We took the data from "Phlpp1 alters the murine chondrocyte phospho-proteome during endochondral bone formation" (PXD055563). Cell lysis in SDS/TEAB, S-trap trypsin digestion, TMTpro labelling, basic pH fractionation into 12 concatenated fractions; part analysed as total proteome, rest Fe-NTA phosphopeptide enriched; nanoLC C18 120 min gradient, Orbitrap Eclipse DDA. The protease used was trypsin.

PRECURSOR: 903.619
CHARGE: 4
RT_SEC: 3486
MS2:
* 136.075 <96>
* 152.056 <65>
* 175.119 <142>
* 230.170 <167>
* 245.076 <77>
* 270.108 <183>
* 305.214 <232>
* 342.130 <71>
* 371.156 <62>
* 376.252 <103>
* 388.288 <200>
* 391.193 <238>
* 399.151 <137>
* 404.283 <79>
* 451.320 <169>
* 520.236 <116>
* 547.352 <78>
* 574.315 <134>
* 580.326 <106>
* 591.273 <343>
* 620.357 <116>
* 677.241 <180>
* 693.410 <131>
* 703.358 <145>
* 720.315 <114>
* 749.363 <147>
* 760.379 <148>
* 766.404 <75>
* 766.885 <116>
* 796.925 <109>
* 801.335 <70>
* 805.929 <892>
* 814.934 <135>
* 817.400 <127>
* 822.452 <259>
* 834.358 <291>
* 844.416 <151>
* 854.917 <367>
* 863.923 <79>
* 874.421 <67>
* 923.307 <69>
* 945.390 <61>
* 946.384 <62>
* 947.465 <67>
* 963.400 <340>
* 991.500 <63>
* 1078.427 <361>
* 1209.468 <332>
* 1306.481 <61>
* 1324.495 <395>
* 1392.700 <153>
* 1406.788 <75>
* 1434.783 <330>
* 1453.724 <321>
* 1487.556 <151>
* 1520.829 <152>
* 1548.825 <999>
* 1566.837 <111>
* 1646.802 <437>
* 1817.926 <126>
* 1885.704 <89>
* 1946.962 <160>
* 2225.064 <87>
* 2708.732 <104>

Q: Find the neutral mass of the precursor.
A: 3610.447 Da, which is the difference m/z − 1.00728 multiplied by 4.

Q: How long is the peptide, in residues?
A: A total of 26 residues.

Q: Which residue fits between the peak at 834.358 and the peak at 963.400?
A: Gap 129.042: glutamate (E), residue mass 129.043.

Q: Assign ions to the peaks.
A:
y1 +R: 175.119
y3 +SE: 391.193
y4 +E: 520.236
y5 +A: 591.273
y6 +E: 720.315
y7 +N: 834.358
y8 +E: 963.400
y9 +D: 1078.427
y10 +M: 1209.468
y11 +D: 1324.495
b1 +(tmtpro)-A: 376.252
b4 +S(ph)EE: 801.335
b9²⁺: 766.885
b10 +N: 1646.802
y8-H2O: 945.390
y11-H2O: 1306.481
b3-H3PO4: 574.315
b4-H3PO4: 703.358
b5-H3PO4: 760.379
b6-H3PO4: 817.400
b7-H3PO4: 874.421
b9-H3PO4: 1434.783
b10-H3PO4: 1548.825
b11-NH3²⁺: 863.923
b13-H3PO4: 1817.926
b14-H3PO4: 1946.962
internal DE: 245.076
internal PGD: 270.108
internal PGDE: 399.151
internal K(tmtpro)N: 547.352
Imm-Y: 136.075
intact tag: 305.214

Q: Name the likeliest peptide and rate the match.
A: (tmtpro)-AS(ph)EEGGGQK(tmtpro)NPGDEY(ph)DMDENEAESER
How sure: confident

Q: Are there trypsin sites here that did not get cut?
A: 1 (after K9).